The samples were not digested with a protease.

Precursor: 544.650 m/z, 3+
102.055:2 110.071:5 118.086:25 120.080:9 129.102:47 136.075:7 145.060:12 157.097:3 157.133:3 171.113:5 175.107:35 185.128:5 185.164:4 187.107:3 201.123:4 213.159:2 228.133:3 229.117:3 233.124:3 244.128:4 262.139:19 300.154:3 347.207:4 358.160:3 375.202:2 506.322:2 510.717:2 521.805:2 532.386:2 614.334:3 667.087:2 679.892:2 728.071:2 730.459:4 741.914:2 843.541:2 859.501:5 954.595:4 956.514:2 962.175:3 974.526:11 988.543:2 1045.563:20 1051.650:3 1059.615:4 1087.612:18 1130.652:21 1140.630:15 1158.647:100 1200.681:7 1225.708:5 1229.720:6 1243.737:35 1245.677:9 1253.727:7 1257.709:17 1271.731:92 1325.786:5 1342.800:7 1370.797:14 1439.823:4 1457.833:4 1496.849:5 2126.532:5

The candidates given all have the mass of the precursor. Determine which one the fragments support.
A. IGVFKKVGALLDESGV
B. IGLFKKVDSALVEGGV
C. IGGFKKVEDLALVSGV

Candidate C. A count of matched b and y ions gives 7 for A, 5 for B and 14 for C.

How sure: 0.99
Annotation: 102.055 (imm. E), 118.086 (y1+), 120.080 (imm. F), 145.060 (SG internal), 157.097 (y2-H2O+), 157.133 (LA-CO internal), 171.113 (b2+), 175.107 (y2+), 185.128 (LA internal), 185.164 (LV-CO internal), 187.107 (VS internal), 201.123 (VE-CO internal), 213.159 (LV internal), 228.133 (b3+), 229.117 (VE internal), 244.128 (y3-H2O+), 262.139 (y3+), 300.154 (DLA internal), 347.207 (a4+), 358.160 (EDL internal), 375.202 (b4+), 730.459 (b7+), 859.501 (b8+), 956.514 (b9-H2O+), 974.526 (b9+), 1059.615 (a10+), 1087.612 (b10+), 1130.652 (a11+), 1140.630 (b11-H2O+), 1158.647 (b11+), 1243.737 (a12+), 1253.727 (b12-H2O+), 1271.731 (b12+), 1342.800 (a13+), 1370.797 (b13+), 1439.823 (b14-H2O+), 1457.833 (b14+), 1496.849 (b15-H2O+)